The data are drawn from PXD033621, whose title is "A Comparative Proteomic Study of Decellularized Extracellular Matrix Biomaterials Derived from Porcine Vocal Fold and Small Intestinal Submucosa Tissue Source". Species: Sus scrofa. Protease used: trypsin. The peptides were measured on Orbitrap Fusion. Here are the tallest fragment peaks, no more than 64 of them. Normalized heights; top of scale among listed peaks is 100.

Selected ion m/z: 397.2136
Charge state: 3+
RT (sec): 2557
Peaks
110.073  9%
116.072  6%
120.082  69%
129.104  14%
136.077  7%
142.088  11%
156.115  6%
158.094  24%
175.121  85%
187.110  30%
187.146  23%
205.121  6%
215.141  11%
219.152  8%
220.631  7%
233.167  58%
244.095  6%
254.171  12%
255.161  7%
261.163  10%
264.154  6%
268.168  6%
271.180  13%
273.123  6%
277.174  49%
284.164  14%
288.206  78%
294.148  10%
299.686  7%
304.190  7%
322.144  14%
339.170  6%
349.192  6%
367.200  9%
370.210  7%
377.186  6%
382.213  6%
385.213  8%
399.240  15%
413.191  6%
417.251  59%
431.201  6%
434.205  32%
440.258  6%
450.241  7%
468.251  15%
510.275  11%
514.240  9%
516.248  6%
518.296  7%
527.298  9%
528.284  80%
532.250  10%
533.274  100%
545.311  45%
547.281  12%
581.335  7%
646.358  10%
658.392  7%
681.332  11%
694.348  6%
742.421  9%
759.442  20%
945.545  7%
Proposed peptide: M[+15.9949]PK[+58.0055]TLQELR (confidence 0.50); or MP[+15.9949]K[+58.0055]TLQELR (confidence 0.25)
Neutral mass: 1188.619 Da
Annotation (top candidate):
m/z 158.094: y1-NH3
m/z 175.121: y1
m/z 187.146: TL-CO internal
m/z 215.141: TL internal
m/z 264.154: y4-H2O++
m/z 271.180: y2-NH3
m/z 284.164: PK[+58.0055] internal
m/z 288.206: y2
m/z 367.200: b3-CH4SO
m/z 385.213: PK[+58.0055]T internal
m/z 399.240: y3-H2O
m/z 413.191: b3-H2O
m/z 417.251: y3
m/z 431.201: b3
m/z 468.251: b4-CH4SO
m/z 514.240: b4-H2O
m/z 527.298: y4-H2O
m/z 528.284: y4-NH3
m/z 532.250: b4
m/z 545.311: y4
m/z 581.335: b5-CH4SO
m/z 658.392: y5
m/z 742.421: y6-NH3
m/z 759.442: y6
m/z 945.545: y7